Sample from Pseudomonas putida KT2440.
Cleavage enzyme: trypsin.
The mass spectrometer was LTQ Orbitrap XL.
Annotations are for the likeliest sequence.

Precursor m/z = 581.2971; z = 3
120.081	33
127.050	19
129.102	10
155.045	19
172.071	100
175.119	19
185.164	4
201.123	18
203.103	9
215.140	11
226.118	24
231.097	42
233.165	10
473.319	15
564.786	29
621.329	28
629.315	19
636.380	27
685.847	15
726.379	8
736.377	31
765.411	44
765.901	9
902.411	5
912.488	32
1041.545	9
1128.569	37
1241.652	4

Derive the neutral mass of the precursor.
Subtract 1.00728 from the m/z and multiply the result by 3: 1740.869 Da.

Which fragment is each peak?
{"120.081": "imm. F", "155.045": "b2-NH3", "172.071": "b2", "175.119": "y1", "201.123": "int VT", "203.103": "int TE-CO", "231.097": "int TE", "473.319": "y4", "564.786": "y9++", "621.329": "y10++", "636.380": "y5", "685.847": "y11++", "736.377": "y12++", "912.488": "y7", "1041.545": "y8", "1128.569": "y9", "1241.652": "y10"}

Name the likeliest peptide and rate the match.
GNVTELSEFEYGKLR
How sure: very high
Alternative assignments: -